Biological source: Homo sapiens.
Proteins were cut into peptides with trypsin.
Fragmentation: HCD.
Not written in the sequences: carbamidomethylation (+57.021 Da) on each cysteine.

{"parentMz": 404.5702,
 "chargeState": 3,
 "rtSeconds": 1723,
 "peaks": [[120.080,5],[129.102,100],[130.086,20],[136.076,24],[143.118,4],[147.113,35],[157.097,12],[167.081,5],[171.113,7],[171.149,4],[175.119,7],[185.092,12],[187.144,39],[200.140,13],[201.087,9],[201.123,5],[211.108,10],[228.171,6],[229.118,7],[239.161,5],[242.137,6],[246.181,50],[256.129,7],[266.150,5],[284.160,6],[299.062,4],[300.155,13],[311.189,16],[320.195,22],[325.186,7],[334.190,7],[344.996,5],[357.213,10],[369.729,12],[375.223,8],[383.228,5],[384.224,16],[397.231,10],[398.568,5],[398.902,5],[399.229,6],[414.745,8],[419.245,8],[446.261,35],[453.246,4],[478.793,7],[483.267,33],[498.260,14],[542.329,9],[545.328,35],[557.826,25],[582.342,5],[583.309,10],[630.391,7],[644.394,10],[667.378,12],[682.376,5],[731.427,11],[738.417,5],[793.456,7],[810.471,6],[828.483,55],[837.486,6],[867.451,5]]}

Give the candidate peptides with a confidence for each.
PSAKPSVVAEVK
Probability correct: 99%

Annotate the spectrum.
129.102 -> y1-18, 130.086 -> y1-17, 143.118 -> internal VA-28, 147.113 -> y1, 157.097 -> a2, 167.081 -> b2-18, 171.113 -> internal VA, 185.092 -> b2, 200.140 -> internal AK, 201.087 -> internal AE, 201.123 -> internal EV-28, 211.108 -> internal EV-18, 228.171 -> y2-18, 229.118 -> internal EV, 246.181 -> y2, 256.129 -> b3, 266.150 -> internal PSV-18, 284.160 -> internal PSV, 300.155 -> internal VAE, 325.186 -> b7-18^2, 334.190 -> b7^2, 357.213 -> y3-18, 375.223 -> y3, 383.228 -> internal PSVV, 384.224 -> b4, 398.568 -> precursor-18^3, 398.902 -> precursor-18^3 iso1, 414.745 -> y8^2, 419.245 -> b9^2, 446.261 -> y4, 478.793 -> y9^2, 545.328 -> y5, 557.826 -> y11^2, 583.309 -> internal PSVVAE, 644.394 -> y6, 667.378 -> b7, 731.427 -> y7, 810.471 -> y8-18, 828.483 -> y8, 837.486 -> b9

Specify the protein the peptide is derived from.
ATP-dependent DNA helicase Q5 (RECQL5, O94762), residues 873 to 884.

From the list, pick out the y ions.
y1, y2, y3, y4, y5, y6, y7, y8, y9 and y11.